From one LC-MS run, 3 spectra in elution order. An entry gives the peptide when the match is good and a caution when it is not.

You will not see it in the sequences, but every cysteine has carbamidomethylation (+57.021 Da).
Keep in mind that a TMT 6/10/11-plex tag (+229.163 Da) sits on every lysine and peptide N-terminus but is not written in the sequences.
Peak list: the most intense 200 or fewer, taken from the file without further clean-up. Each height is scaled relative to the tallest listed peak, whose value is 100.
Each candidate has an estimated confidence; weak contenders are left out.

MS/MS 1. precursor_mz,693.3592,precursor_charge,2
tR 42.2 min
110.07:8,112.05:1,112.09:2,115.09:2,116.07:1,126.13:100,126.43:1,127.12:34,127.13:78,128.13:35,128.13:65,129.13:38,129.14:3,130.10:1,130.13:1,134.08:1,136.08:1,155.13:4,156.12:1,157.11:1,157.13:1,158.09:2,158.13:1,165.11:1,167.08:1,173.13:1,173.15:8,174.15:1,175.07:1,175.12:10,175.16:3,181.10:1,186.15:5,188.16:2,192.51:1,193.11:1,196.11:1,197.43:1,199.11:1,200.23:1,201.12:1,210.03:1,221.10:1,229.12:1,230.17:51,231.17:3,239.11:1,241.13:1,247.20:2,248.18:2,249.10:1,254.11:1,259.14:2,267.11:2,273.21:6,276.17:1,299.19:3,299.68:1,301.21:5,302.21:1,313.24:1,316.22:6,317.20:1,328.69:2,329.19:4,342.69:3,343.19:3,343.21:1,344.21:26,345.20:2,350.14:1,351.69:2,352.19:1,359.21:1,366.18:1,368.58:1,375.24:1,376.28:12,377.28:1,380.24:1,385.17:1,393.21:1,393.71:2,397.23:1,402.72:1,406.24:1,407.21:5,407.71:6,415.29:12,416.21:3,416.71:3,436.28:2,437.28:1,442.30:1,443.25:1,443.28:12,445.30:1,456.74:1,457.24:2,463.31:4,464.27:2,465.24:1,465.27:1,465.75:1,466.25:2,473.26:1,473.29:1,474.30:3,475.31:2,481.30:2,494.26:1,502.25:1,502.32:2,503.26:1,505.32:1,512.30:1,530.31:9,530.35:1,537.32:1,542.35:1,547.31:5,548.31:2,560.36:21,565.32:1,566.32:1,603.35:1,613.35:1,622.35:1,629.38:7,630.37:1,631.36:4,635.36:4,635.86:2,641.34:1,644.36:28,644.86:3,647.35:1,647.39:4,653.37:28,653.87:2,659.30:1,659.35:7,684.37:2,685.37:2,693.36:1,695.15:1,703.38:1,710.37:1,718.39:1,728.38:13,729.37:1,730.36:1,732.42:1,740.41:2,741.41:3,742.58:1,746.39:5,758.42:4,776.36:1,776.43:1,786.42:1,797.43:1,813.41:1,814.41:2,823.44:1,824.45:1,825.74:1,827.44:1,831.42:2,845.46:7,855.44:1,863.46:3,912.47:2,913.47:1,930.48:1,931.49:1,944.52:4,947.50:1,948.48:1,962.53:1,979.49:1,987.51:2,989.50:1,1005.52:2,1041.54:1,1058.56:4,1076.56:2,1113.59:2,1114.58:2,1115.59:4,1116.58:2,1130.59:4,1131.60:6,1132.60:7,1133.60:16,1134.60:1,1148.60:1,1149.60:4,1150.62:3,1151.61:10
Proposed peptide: NVSES[Phospho]PSK [very strong, 98%]
Mods: phosphorylation on S5
Share of listed intensity explained: 64%
Protein match: Exophilin-5 (EXPH5, Q8NEV8)
Precursor neutral mass: 1384.704 Da
Fragment ions:
* 126.13 = tag reporter
* 127.12 = tag reporter
* 127.13 = tag reporter
* 128.13 = tag reporter
* 128.13 = tag reporter
* 129.13 = tag reporter
* 129.14 = tag reporter
* 130.13 = tag reporter
* 230.17 = intact tag
* 231.17 = intact tag iso1
* 316.22 = a1
* 344.21 = b1
* 376.28 = y1
* 377.28 = y1 iso1
* 415.29 = a2
* 443.28 = b2
* 445.30 = y2-18
* 463.31 = y2
* 502.32 = a3
* 512.30 = b3-18
* 530.31 = b3
* 542.35 = y3-18
* 560.36 = y3
* 629.38 = y4-98
* 631.36 = a4
* 641.34 = b4-18
* 644.36 = precursor-98^2
* 644.86 = precursor-98^2 iso1
* 659.35 = b4
* 693.36 = precursor^2
* 728.38 = b5-98
* 758.42 = y5-98
* 845.46 = y6-98
* 912.47 = b7-98
* 913.47 = b7-98 iso1
* 944.52 = y7-98

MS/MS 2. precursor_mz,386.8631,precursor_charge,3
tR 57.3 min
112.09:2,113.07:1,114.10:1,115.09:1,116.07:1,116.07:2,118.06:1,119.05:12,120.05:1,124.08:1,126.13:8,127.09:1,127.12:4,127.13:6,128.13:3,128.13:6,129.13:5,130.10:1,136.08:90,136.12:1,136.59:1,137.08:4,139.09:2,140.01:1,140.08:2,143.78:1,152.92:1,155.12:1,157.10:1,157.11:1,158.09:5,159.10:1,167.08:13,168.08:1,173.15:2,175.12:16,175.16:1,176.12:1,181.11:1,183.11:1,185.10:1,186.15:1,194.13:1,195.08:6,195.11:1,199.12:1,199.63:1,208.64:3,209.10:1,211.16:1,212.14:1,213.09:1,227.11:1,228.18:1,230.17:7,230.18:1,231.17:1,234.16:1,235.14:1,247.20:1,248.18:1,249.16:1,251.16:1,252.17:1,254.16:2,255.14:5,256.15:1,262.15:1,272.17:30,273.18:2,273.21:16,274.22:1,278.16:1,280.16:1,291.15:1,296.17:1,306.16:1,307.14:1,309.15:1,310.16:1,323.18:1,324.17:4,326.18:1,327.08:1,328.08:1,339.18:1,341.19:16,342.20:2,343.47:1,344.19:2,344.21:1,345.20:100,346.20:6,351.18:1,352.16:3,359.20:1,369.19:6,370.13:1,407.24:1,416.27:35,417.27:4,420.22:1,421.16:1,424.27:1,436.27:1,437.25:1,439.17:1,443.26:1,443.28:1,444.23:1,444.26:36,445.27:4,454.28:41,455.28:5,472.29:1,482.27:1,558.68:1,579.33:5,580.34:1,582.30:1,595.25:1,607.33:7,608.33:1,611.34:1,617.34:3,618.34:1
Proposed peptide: DVYLS[Phospho]PR [strong, 95%]
Mods: phosphorylation on S5
Share of listed intensity explained: 79%
Precursor neutral mass: 1157.567 Da
Fragment ions:
* 112.09 = imm(R-17)
* 126.13 = tag reporter
* 127.12 = tag reporter
* 127.13 = tag reporter
* 128.13 = tag reporter
* 128.13 = tag reporter
* 129.13 = tag reporter
* 136.08 = imm(Y)
* 136.59 = y2^2
* 137.08 = imm(Y) iso1
* 157.11 = y1-18
* 158.09 = y1-17
* 175.12 = y1
* 176.12 = y1 iso1
* 230.17 = intact tag
* 231.17 = intact tag iso1
* 254.16 = y2-18
* 255.14 = y2-17
* 256.15 = y2-17 iso1
* 272.17 = y2
* 273.18 = y2 iso1
* 341.19 = y3-98
* 342.20 = y3-98 iso1
* 345.20 = b1
* 346.20 = b1 iso1
* 416.27 = a2
* 417.27 = a2 iso1
* 421.16 = y3-18
* 439.17 = y3
* 444.26 = b2
* 445.27 = b2 iso1
* 454.28 = y4-98
* 455.28 = y4-98 iso1
* 579.33 = a3
* 580.34 = a3 iso1
* 607.33 = b3
* 608.33 = b3 iso1
* 617.34 = y5-98
* 618.34 = y5-98 iso1

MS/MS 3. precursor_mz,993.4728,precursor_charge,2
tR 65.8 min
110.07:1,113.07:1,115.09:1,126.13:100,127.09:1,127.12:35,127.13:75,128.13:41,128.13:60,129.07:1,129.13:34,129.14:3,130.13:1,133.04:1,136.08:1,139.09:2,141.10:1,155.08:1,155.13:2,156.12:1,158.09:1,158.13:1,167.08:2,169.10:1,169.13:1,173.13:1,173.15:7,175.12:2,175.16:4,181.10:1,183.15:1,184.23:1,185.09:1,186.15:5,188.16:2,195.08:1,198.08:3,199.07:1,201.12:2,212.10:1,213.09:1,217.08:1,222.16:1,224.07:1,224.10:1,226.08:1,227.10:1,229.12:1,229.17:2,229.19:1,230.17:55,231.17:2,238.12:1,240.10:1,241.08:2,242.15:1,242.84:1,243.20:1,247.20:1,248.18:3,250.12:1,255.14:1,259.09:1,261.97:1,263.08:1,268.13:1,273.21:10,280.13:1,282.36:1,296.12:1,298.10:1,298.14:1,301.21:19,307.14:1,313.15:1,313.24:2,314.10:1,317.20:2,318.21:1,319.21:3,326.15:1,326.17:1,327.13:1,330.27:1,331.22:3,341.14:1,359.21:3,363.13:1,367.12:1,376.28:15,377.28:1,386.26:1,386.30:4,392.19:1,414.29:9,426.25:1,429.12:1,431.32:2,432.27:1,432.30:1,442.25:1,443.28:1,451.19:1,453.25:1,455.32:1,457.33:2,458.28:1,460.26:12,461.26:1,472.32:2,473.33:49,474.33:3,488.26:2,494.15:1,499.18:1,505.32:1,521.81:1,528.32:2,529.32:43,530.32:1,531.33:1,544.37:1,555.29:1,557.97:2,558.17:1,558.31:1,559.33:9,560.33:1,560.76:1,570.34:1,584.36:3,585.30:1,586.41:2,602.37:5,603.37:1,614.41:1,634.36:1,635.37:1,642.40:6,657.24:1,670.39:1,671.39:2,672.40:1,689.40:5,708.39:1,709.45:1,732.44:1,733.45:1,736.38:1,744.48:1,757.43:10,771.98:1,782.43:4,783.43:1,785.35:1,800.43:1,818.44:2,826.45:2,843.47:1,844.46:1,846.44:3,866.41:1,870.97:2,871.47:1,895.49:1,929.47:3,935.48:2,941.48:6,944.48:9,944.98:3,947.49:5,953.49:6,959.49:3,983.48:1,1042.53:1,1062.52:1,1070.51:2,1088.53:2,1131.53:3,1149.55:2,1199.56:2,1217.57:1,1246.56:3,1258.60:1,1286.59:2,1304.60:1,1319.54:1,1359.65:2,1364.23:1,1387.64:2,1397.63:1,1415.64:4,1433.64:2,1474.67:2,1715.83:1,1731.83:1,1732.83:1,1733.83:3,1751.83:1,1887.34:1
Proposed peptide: ALDIDS[Phospho]DEESEPK [moderate, 75%]; alternatively ALDIDSDEES[Phospho]EPK [very weak, 20%]
Same sequence; the site is what is uncertain.
Protein match: Rho guanine nucleotide exchange factor 26 (ARHGEF26, Q96DR7)
Precursor neutral mass: 1984.931 Da
Fragment ions for the leading candidate:
* 126.13 = tag reporter
* 127.12 = tag reporter
* 127.13 = tag reporter
* 128.13 = tag reporter
* 128.13 = tag reporter
* 129.13 = tag reporter
* 129.14 = tag reporter
* 130.13 = tag reporter
* 199.07 = int. ES-18
* 201.12 = int. LD-28
* 217.08 = int. ES
* 227.10 = int. EP
* 229.12 = int. LD
* 230.17 = intact tag
* 231.17 = intact tag iso1
* 241.08 = int. EE-18
* 259.09 = int. EE
* 273.21 = a1
* 301.21 = b1
* 376.28 = y1
* 377.28 = y1 iso1
* 386.30 = a2
* 414.29 = b2
* 455.32 = y2-18
* 473.33 = y2
* 474.33 = y2 iso1
* 529.32 = b3
* 530.32 = b3 iso1
* 584.36 = y3-18
* 602.37 = y3
* 603.37 = y3 iso1
* 614.41 = a4
* 642.40 = b4
* 671.39 = y4-18
* 672.40 = y4-18 iso1
* 689.40 = y4
* 757.43 = b5
* 800.43 = y5-18
* 818.44 = y5
* 826.45 = b6-98
* 929.47 = y6-18
* 941.48 = b7-98
* 944.48 = precursor-98^2
* 944.98 = precursor-98^2 iso1
* 947.49 = y6
* 1062.52 = y7
* 1070.51 = b8-98
* 1131.53 = y8-98
* 1199.56 = b9-98
* 1246.56 = y9-98
* 1286.59 = b10-98
* 1359.65 = y10-98
* 1415.64 = b11-98
* 1474.67 = y11-98

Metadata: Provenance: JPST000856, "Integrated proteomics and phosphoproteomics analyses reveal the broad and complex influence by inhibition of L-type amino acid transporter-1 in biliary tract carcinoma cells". Source organism: Homo sapiens. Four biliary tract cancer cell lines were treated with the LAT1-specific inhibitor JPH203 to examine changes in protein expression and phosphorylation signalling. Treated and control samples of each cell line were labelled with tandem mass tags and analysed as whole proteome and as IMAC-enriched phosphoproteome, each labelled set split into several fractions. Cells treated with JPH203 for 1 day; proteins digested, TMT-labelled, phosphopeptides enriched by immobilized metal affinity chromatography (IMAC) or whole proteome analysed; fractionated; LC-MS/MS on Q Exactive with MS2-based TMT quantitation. The proteins underwent trypsin digestion. Note that the instrument was Q Exactive.